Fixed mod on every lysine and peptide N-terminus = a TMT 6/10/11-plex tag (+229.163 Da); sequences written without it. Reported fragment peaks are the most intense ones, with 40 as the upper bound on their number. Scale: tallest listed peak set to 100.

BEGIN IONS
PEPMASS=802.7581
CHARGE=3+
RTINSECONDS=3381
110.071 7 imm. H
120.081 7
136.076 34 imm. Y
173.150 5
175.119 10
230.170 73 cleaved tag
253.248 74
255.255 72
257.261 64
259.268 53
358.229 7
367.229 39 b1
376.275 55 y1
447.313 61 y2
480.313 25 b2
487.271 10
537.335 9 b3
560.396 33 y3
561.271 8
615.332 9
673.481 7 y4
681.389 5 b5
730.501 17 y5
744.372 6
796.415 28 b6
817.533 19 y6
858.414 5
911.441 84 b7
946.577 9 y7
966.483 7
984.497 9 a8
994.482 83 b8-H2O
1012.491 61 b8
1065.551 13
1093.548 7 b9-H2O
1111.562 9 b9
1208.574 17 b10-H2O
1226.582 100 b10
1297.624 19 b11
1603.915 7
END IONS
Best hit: HIGGSDDTVDAYESGLLAK (confidence 0.99)
Modified residues: only the fixed ones
Calculated mass: 2405.2480 Da
Error: +1.9 ppm
Explained intensity: 70%
Stretches of unproven order: G4-S5

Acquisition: Species: Lathyrus oleraceus subsp. oleraceus. Conditions of this sample: material: seed protein isolate. Enzyme: trypsin. MS instrument: Q Exactive.